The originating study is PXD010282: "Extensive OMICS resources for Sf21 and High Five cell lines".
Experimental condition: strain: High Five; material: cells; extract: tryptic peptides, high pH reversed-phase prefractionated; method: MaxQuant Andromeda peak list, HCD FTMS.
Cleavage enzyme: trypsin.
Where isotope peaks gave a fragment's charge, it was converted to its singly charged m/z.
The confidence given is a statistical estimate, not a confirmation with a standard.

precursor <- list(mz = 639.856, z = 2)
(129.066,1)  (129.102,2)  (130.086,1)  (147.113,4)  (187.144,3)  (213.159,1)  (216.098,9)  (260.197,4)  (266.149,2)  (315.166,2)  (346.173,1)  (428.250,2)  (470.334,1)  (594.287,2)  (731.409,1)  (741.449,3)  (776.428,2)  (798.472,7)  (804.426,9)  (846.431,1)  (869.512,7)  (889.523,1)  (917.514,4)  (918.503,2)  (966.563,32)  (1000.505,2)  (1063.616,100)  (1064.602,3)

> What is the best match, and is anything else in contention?
TNPPAGPSSPILK
Assignment confidence: confident

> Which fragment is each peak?
y11 1063.616, y10 966.563, b2 216.098, y9 869.512, y8 798.472, y1 147.113, y2 260.197, y7 741.449, y1-18 129.102, internal PPA 266.149, y4 470.334, y1-17 130.086, internal AG 129.066

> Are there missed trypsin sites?
None present.

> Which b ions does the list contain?
b2.

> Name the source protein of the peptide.
AT-rich interactive domain-containing protein 2 isoform X1 (LOC113499900, A0A7E5W7T4, Trichoplusia ni), residues 668 to 680.